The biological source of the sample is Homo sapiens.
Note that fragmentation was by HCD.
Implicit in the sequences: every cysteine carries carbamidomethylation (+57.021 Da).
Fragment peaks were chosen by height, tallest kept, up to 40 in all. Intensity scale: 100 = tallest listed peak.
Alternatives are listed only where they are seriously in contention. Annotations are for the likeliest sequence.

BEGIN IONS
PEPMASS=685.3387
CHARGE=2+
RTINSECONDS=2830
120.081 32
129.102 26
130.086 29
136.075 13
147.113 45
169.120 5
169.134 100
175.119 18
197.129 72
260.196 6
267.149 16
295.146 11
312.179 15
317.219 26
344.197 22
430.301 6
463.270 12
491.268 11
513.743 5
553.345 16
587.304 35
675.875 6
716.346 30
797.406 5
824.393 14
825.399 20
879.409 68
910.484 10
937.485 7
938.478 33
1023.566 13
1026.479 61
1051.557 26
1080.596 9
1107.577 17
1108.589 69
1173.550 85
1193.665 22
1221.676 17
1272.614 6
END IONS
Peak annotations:
175.12	y1 +R
312.18	y2 +H
587.30	y4 +FQ
716.35	y5 +E
879.41	y6 +Y
1026.48	y7 +F
513.74	y7^2
1173.55	y8 +F
1272.61	y9 +V
197.13	b2 +PV
344.20	b3 +F
491.27	b4 +F
169.13	a2
463.27	a4
267.15	int(FF-28)
295.15	int(FF)
120.08	immonium F
136.08	immonium Y
Possible identities:
  PVFFYEFQHR (confidence 0.99)
PTMs: none | Monoisotopic mass: 1368.6615 Da | Share of listed intensity explained: 59% | Protein match: Carboxylesterase 3 (CES3, Q6UWW8) | Taxon: Homo sapiens